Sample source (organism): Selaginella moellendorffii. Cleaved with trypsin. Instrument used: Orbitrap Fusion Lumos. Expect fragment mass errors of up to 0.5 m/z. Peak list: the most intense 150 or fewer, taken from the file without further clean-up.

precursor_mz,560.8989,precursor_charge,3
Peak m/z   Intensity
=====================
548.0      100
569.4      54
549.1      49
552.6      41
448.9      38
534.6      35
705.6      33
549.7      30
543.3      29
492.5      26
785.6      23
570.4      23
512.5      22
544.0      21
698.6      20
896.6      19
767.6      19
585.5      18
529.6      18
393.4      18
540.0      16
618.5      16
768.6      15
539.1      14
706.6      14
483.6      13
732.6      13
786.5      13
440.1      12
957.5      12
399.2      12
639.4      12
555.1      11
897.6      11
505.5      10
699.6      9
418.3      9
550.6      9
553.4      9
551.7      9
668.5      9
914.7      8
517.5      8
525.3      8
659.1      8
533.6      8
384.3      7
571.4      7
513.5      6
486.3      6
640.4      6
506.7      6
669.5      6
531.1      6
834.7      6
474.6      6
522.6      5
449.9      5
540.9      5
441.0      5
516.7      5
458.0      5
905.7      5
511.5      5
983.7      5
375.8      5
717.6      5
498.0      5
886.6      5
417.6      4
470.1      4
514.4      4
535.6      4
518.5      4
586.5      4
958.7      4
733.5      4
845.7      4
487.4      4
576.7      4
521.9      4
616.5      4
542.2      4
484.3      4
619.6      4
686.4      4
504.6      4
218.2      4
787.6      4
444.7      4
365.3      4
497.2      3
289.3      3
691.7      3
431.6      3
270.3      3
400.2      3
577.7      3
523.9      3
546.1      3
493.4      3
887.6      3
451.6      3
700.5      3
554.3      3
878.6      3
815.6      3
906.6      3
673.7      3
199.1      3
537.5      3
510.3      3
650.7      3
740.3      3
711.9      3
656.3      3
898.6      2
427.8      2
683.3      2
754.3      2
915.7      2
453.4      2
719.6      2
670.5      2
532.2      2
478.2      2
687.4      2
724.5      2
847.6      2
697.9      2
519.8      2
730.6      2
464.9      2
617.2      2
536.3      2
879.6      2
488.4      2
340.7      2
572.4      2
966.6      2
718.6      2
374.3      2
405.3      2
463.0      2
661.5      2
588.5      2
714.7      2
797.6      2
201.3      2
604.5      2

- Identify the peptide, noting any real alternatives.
    DHQEEQESEGFM[Oxidation]AK: near certain

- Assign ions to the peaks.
  393.4 = y7^2+, 448.9 = b7^2+, 483.6 = b8-H2O^2+, 492.5 = b8^2+ or b4-H2O, 510.3 = b4, 512.5 = y4, 513.5 = y4 iso1, 548.0 = b9-H2O^2+, 555.1 = precursor-H2O^3+, 569.4 = y5, 570.4 = y5 iso1, 585.5 = b10^2+, 639.4 = b5, 640.4 = b5 iso1, 698.6 = y6, 699.6 = y6 iso1, 732.6 = b12^2+, 767.6 = b6, 785.6 = y7, 786.5 = y7 iso1, 896.6 = b7, 897.6 = b7 iso1, 914.7 = y8, 915.7 = y8 iso1

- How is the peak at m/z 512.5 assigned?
  That peak, m/z 512.5, is y4: the last 4 residues (FMAK), charge 1+.

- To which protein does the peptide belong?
  Water stress and hypersensitive response domain-containing protein (SELMODRAFT_437238, D8QPJ9), residues 21 to 34; the same sequence is also encoded elsewhere (other genes: 1).